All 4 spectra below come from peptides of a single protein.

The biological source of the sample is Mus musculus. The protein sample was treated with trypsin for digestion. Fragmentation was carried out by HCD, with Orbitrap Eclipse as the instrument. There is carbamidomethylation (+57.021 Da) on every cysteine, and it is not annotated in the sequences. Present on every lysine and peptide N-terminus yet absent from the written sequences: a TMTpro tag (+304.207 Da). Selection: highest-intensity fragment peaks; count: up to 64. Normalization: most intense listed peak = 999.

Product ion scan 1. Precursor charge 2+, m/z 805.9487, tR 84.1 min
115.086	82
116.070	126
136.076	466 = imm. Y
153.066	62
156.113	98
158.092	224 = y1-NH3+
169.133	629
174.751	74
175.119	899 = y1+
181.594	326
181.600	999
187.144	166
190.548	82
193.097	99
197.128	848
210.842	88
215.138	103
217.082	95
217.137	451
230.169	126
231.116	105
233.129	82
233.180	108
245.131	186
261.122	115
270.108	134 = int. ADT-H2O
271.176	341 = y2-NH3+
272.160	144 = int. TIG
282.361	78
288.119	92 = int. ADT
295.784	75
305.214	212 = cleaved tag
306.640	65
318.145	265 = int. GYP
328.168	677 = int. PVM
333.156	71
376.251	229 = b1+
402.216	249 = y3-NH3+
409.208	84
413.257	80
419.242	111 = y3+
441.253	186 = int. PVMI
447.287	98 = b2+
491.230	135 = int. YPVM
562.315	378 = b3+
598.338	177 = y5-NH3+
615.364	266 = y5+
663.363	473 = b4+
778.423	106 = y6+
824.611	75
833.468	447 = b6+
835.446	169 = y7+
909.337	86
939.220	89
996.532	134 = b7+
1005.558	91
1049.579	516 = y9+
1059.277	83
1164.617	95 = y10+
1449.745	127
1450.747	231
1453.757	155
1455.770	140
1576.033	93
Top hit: AADTIGYPVMIR
Confidence in the match: 0.99

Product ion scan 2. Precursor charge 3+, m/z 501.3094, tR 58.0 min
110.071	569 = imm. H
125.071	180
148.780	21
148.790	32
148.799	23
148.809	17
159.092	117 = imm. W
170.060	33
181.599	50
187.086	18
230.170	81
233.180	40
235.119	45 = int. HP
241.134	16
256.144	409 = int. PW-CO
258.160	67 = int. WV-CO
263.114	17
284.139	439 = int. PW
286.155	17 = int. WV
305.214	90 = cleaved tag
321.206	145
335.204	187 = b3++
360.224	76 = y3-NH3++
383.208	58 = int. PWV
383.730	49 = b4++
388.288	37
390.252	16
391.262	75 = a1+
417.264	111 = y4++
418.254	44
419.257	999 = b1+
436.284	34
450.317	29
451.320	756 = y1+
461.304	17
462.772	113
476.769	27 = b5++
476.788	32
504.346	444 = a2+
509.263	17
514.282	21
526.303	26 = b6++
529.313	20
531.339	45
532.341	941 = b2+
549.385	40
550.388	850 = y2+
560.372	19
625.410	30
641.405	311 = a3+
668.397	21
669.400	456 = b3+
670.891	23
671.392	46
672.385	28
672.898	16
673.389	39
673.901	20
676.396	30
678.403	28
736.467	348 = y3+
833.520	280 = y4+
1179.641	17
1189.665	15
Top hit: NIHPWVK
Confidence in the match: 0.99

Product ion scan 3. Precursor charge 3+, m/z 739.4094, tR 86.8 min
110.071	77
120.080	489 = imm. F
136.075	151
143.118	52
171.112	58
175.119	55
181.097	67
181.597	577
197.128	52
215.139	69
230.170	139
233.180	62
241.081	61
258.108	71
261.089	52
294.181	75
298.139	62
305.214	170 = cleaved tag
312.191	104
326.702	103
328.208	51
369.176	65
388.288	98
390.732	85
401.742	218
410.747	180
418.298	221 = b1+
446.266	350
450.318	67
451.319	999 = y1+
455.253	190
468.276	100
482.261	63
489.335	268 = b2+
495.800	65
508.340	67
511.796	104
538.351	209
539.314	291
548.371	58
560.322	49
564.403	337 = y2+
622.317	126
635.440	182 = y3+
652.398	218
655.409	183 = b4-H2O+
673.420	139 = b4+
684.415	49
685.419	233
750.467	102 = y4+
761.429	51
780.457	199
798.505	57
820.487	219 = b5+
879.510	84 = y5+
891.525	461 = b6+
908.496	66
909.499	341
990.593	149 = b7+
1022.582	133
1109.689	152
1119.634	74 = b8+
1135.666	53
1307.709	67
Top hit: IAPSFAVESMEDALK
Confidence in the match: 0.99

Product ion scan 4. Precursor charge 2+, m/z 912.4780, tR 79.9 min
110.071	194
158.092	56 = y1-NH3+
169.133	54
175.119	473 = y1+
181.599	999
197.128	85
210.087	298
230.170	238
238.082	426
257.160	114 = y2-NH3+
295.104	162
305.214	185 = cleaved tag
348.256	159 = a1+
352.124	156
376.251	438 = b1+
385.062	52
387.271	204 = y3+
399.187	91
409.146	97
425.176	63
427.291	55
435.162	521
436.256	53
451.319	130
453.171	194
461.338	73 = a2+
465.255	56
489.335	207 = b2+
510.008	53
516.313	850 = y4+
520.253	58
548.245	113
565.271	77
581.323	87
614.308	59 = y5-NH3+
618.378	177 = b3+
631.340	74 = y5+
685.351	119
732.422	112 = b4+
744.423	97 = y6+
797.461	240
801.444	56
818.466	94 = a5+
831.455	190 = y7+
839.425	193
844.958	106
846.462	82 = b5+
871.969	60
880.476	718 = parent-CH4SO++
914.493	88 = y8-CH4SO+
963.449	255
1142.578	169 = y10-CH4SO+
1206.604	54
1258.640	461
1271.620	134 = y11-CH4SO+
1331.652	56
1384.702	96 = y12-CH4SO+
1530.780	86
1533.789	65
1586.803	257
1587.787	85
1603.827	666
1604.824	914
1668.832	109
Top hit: ALENNM(ox)SLDEIVR
Confidence in the match: 0.99

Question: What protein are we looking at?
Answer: Carbamoyl-phosphate synthase [ammonia], mitochondrial (Cps1, Q8C196).

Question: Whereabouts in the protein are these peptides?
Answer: IAPSFAVESMEDALK (561-575), AADTIGYPVMIR (576-587), ALENNMSLDEIVR (857-869), NIHPWVK (936-942).

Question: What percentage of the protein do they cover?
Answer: 47 of 1500 amino acid residues (3%).